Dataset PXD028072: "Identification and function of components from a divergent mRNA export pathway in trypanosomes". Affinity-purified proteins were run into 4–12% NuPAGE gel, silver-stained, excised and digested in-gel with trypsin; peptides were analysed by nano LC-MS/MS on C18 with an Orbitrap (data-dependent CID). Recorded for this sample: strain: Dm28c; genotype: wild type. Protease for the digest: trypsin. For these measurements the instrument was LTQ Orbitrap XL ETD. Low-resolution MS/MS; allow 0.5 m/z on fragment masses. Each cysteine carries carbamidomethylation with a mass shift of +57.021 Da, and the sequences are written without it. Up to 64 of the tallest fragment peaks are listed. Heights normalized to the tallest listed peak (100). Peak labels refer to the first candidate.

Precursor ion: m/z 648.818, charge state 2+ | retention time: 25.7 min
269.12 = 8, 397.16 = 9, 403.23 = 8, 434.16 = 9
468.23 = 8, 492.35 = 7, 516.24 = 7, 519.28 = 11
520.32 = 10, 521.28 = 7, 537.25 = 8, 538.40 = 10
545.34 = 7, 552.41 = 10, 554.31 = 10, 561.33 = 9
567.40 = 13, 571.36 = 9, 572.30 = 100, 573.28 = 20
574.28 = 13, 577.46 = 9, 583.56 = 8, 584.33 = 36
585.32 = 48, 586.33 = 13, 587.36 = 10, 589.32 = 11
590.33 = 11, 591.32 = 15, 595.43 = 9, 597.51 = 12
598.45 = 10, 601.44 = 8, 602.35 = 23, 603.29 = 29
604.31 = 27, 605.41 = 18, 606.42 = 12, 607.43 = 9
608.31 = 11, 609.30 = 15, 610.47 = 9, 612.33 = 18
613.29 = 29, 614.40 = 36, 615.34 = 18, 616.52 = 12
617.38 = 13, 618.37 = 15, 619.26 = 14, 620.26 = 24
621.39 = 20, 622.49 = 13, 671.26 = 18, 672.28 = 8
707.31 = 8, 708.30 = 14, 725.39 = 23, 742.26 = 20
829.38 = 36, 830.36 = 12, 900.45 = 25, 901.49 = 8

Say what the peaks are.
[(269.12, "b(3)"), (397.16, "b(4)"), (468.23, "b(5)"), (537.25, "b(6)-H2O"), (572.30, "y(5)"), (573.28, "y(5) iso1"), (608.31, "b(7)-H2O"), (671.26, "y(6)"), (672.28, "y(6) iso1"), (707.31, "b(8)-H2O"), (708.30, "b(8)-NH3"), (725.39, "b(8)"), (742.26, "y(7)"), (829.38, "y(8)"), (830.36, "y(8) iso1"), (900.45, "y(9)"), (901.49, "y(9) iso1")]

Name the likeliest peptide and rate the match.
PGNQASAVPQGDR 99%

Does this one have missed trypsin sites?
None were missed.

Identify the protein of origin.
Retrotransposon hot spot (RHS) protein (TCDM_11401, V5B502), residues 2 to 14 (not unique: other genes encoding it, 2).

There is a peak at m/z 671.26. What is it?
That's y(6) at m/z 671.26, in other words the last 6 residues (VPQGDR), charge 1+.

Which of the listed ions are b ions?
b3, b4, b5 and b8.